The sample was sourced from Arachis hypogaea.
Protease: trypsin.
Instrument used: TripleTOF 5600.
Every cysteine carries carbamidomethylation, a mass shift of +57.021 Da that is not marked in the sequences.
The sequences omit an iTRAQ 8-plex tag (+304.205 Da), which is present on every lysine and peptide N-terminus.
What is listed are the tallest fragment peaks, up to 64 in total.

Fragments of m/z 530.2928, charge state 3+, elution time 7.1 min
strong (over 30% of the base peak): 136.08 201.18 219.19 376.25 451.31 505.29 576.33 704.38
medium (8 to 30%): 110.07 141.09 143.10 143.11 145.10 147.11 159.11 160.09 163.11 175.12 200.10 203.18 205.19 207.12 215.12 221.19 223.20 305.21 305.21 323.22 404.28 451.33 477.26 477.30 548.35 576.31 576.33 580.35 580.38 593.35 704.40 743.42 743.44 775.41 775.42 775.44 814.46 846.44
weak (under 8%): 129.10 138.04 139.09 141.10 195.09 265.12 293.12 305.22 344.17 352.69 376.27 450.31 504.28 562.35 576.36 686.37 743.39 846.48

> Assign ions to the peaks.
- 451.33: y1
- 580.35: y2
- 743.42: y3
- 814.46: y4
- 376.25: b1
- 505.29: b2
- 576.33: b3
- 704.38: b4
- 775.42: b5
- 846.48: b6
- 562.35: y2-H2O
- 686.37: b4-H2O
- 477.30: a2
- 136.08: immonium Y
- 305.21: intact tag

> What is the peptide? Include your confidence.
#1 AEAQAAYEK	secure